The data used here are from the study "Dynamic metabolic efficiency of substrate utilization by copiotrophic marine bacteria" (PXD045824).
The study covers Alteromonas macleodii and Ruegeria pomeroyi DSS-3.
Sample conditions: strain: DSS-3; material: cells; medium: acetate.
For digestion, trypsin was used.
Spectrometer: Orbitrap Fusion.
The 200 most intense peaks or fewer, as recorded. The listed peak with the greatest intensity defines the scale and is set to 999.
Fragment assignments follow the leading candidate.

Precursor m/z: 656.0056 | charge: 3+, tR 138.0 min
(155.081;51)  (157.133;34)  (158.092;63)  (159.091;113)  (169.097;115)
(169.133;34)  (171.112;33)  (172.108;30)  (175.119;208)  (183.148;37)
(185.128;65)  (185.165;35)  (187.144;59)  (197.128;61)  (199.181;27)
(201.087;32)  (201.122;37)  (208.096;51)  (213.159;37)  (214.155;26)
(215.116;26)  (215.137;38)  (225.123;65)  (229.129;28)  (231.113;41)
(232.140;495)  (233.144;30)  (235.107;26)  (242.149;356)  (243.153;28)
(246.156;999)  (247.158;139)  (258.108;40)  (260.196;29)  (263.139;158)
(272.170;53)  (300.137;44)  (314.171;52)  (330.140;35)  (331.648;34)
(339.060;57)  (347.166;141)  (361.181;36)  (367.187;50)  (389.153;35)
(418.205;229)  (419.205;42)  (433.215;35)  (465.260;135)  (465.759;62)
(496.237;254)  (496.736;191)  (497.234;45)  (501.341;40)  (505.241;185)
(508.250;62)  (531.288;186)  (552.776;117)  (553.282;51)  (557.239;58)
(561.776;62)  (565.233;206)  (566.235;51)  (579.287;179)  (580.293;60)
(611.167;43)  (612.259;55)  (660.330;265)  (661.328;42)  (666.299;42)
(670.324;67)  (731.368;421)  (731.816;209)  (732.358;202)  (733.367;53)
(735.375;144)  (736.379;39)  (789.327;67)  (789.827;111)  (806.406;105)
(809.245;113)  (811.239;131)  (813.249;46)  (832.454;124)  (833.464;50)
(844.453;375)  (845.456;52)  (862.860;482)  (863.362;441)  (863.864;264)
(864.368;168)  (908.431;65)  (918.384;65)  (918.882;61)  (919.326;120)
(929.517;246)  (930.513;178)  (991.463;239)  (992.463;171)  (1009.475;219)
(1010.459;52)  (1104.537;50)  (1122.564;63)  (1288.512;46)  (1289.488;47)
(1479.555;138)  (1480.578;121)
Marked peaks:
  175.12 y1 +R
  232.14 y2 +G
  347.17 y3 +D
  418.21 y4 +A
  531.29 y5 +L
  660.33 y6 +E
  731.37 y7 +A
  844.45 y8 +L
  565.23 b6
  331.65 b7(2+) +P
  908.43 b9 +VF
  1009.48 b10 +T
  505.24 b10(2+)
  1122.56 b11 +I
  561.78 b11(2+)
  158.09 y1-17
  215.12 y2-17
  330.14 y3-17
  991.46 b10-18
  496.24 b10-18(2+)
  1104.54 b11-18
  552.78 b11-18(2+)
  314.17 internal-LAE
  233.14 y2+i
  419.21 y4+i
  496.74 b10-18(2+)+i
  497.23 b10-18(2+)+2i
  553.28 b11-18(2+)+i
  566.24 b6+i
  661.33 y6+i
  845.46 y8+i
  992.46 b10-18+i
Candidates, best first:
* SGPDHAPVFTILAELADGR | 0.99
Formula: C87H136N24O28
Theoretical neutral mass: 1964.9956 Da
Error: -0.3 ppm
Share of listed intensity explained: 38%
Protein: Ribonuclease 3 (rnc, Q5LNK5)
Protein positions: 182-200
Order not shown by the fragments: S1-A6, V8-F9